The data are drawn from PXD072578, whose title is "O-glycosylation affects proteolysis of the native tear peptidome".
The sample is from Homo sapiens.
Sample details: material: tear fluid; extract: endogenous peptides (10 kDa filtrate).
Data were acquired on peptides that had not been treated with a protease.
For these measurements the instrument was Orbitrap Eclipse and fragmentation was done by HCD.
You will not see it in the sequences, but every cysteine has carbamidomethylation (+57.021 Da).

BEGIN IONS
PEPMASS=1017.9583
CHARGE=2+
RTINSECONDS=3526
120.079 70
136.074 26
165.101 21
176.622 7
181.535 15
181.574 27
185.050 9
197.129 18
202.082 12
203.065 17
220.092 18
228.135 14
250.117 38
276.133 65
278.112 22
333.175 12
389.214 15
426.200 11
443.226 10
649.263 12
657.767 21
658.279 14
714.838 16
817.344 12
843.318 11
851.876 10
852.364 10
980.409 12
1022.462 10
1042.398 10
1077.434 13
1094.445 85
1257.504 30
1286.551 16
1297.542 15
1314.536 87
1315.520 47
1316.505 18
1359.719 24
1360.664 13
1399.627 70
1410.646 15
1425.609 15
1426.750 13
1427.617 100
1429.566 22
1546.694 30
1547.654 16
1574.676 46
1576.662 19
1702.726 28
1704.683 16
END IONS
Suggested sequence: NYNAGDRSTDYGIFQINS [90%]
Molecular formula: C87H127N25O32
Calculated monoisotopic mass: 2033.9079 Da
Precursor mass error: -2.9 ppm
Explained intensity: 59%
Bonds covered: 8 of 17
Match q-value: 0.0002
Protein match: Lysozyme C (LYZ, P61626)
Organism: Homo sapiens
Residues the ladder does not order: N1-Y2, N3-D10, N17-S18
Interpreted peaks: Imm-F 120.079; Imm-Y 136.074; y(2)-H2O 202.082; y(2)-NH3 203.065; y(2) 220.092; int(IN) 228.135; a(2) 250.117; int(FQ) 276.133; b(2) 278.112; y(3) 333.175; int(IFQ) 389.214; y(4)-H2O 443.226; b(12)-NH3(2+) 649.263; b(12)(2+) 657.767; b(15)(2+) 851.876; b(10) 1094.445; b(11) 1257.504; b(12) 1314.536; b(13) 1427.617; a(14) 1546.694; b(14) 1574.676; b(15) 1702.726